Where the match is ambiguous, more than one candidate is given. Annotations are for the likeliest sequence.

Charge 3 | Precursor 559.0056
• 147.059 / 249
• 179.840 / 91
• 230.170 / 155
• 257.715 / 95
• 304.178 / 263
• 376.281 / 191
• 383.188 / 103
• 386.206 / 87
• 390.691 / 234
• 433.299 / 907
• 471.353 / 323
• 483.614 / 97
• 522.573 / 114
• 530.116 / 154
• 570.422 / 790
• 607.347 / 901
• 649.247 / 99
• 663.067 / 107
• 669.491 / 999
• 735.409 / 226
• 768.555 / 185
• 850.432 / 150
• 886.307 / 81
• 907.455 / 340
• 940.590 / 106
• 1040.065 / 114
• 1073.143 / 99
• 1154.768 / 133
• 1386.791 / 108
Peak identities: y1 at 376.281 | y2 at 433.299 | y3 at 607.347 | y3++ at 304.178 | y5 at 735.409 | y6 at 850.432 | y7 at 907.455 | b2 at 471.353 | b3 at 570.422 | b4 at 669.491 | b5 at 768.555 | whole tag at 230.170
What it could be:
1) K[+229.1629]LVVVGDGAC[+71.0371]GK[+229.1629], probability 0.90
2) [+229.1629]-KLVVVGDGAC[+71.0371]GK[+229.1629], probability 0.05
Monoisotopic mass: 1673.9904 Da
Precursor error: +2.7 ppm
Explained intensity: 72%
Protein: Rho-related GTP-binding protein RhoB (Rhob, P62746)
Taxon: Mus musculus

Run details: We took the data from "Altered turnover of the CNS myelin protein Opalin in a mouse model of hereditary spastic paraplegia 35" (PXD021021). The sample originates from Mus musculus. Experimental condition: material: brain myelin; mixed conditions: wild type and FA2H knockout at 6, 13 and 17 months. The proteins were cleaved with trypsin. For these measurements the instrument was LTQ Orbitrap Velos. Multiply charged fragments may be listed at their singly charged m/z, since the data were charge-deconvoluted.